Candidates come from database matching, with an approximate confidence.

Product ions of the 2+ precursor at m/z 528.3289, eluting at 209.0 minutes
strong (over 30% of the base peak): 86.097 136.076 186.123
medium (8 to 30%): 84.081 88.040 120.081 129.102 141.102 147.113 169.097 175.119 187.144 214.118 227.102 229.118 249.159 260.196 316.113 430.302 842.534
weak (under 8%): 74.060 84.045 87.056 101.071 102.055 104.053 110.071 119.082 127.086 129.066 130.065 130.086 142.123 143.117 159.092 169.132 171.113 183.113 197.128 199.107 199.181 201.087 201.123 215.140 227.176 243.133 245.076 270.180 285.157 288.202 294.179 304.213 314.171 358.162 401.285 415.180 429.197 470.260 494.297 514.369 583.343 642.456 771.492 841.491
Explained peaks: 86.097 [immonium L/I]; 186.123 [a2]; 214.118 [b2]; 842.534 [y8]; 129.102 [y1-H2O]; 147.113 [y1]; 84.081 [immonium K-NH3]; 430.302 [y4]; 260.196 [y2]; 102.055 [immonium E]; 84.045 [immonium E-H2O]; 130.086 [y1-NH3]; 771.492 [y7]; 642.456 [y6]; 201.087 [int(AE)]; 171.113 [int(VA)]; 87.056 [a1]; 215.140 [int(EL-CO)]; 285.157 [b3]; 199.181 [int(IL-CO)]; 314.171 [int(AEL)]; 143.117 [int(VA-CO)]; 243.133 [int(EL)]; 227.176 [int(IL)]; 270.180 [int(LVG)]
Proposed sequence: NVAELVGILK
Conf.: 0.99
Runners-up: none in contention
Intensity explained: 57% | Cleavages seen: 6 of 9 | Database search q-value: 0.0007 | Measured neutral mass: 1054.643 Da | Order taken from the database: N1-V2, L5-V6, G7-I8

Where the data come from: The study's record names Callithrix jacchus and Mus musculus. The study tracks how the protein composition of the postsynaptic density changes during brain development in mice (2 to 12 weeks) and common marmosets (0 to 24 months) using label-free proteomics of purified postsynaptic density fractions. This dataset holds a single marmoset brain run, so it supports no within-dataset comparison. The sample was digested using trypsin. Instrument used: Q Exactive HF-X. Fragmentation used: HCD.